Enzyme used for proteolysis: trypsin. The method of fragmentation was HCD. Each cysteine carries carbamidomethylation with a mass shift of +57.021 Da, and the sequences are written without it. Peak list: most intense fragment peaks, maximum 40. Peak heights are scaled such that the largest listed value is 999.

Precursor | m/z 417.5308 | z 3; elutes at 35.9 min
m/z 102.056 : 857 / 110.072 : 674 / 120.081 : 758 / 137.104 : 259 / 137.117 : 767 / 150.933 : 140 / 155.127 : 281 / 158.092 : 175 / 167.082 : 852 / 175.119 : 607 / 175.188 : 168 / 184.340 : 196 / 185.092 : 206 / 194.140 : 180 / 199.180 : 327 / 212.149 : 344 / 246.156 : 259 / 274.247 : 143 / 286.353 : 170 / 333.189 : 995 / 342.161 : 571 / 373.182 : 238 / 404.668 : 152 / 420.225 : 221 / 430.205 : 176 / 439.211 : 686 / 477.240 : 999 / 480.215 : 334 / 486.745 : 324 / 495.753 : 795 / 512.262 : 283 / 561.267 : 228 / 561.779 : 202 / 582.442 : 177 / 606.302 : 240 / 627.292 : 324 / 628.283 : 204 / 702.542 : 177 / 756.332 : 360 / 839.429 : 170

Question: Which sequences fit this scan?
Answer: EMIRDEGSSAR
Posterior probability: 99%
Next best: nothing close

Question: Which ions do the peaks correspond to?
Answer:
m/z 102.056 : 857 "a1" / 110.072 : 674 "?" / 120.081 : 758 "?" / 137.104 : 259 "?" / 137.117 : 767 "?" / 150.933 : 140 "?" / 155.127 : 281 "?" / 158.092 : 175 "y1-17" / 167.082 : 852 "?" / 175.119 : 607 "y1" / 175.188 : 168 "?" / 184.340 : 196 "?" / 185.092 : 206 "?" / 194.140 : 180 "?" / 199.180 : 327 "?" / 212.149 : 344 "?" / 246.156 : 259 "y2" / 274.247 : 143 "?" / 286.353 : 170 "?" / 333.189 : 995 "y3" / 342.161 : 571 "?" / 373.182 : 238 "?" / 404.668 : 152 "?" / 420.225 : 221 "y4" / 430.205 : 176 "y8-18(2+)" / 439.211 : 686 "y8(2+)" / 477.240 : 999 "y5" / 480.215 : 334 "?" / 486.745 : 324 "y9-18(2+)" / 495.753 : 795 "y9(2+)" / 512.262 : 283 "b4-18" / 561.267 : 228 "?" / 561.779 : 202 "?" / 582.442 : 177 "?" / 606.302 : 240 "?" / 627.292 : 324 "b5-18" / 628.283 : 204 "b5-17" / 702.542 : 177 "?" / 756.332 : 360 "b6-18" / 839.429 : 170 "?"

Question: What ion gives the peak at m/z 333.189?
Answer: The peak at m/z 333.189 is assigned to y3, which represents the last 3 residues (SAR), charge 1+.

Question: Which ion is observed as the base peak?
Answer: m/z 477.240 corresponds to y5, i.e. the last 5 residues (GSSAR), charge 1+.

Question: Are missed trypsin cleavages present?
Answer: Yes: after R4 (1 in all).

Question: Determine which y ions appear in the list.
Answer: y1, y2, y3, y4, y5, y8 and y9.